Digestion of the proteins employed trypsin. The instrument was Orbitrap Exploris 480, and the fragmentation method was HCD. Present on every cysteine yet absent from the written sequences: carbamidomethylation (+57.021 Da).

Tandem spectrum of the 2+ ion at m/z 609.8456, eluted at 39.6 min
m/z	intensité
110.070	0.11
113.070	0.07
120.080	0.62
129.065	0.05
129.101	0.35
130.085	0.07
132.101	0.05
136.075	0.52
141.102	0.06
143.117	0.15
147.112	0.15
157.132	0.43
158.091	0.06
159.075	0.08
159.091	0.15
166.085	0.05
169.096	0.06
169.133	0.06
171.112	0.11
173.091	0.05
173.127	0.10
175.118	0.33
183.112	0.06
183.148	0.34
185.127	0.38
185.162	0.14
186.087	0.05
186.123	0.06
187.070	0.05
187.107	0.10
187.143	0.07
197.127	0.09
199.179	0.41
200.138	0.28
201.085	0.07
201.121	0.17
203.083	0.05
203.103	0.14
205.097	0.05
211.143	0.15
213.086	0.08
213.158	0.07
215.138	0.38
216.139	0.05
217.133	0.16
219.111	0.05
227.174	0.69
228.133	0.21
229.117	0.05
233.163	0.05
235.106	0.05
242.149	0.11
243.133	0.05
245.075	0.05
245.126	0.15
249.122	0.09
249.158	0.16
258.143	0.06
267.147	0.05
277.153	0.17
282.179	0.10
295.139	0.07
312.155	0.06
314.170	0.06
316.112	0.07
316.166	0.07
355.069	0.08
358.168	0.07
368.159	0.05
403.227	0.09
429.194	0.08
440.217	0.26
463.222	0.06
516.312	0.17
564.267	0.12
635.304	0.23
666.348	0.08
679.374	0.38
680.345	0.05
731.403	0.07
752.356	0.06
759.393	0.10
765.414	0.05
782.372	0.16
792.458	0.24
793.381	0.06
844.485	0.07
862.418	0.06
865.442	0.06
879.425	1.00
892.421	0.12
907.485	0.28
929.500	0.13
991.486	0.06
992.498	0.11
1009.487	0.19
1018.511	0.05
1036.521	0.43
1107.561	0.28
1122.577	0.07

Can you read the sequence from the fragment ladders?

The precursor m/z of 609.8456 at charge 2+ translates to a neutral mass of 1217.677 Da.

y series | from C-terminus | start H2O + H+ (19.018):
y1 175.118: +156.100 = R
y ion 463.222: +288.104 = perhaps C(+57.02) + Q (order unknown)
y ion 564.267: +101.045 = T
y ion 635.304: +71.037 = A
y ion 782.372: +147.068 = F
y ion 879.425: +97.053 = P
y ion 992.498: +113.073 = L/I
Interval from the last y ion to the full peptide (MH+): 226.19 = maybe L/I + L/I

So far the sequence reads (226.19 Da)LPFAT(288.104 Da)R, with masses in place of the unread parts. Any L could be I.

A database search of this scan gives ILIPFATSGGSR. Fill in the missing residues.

IL weighs 226.168, for the gap of 226.19.
SGGS weighs 288.107, for the gap of 288.104.
Its calculated mass is 1217.677 Da, and the precursor gives 1217.677.

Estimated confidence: very strong, 99%
Peak annotations:
mz,ion
120.080,immonium F
158.091,y1-NH3+
175.118,y1+
199.179,a2+
227.174,b2+
245.126,y2-NH3+
316.166,int PFA
440.217,y9++
463.222,y5+
564.267,y6+
635.304,y7+
782.372,y8+
879.425,y9+
992.498,y10+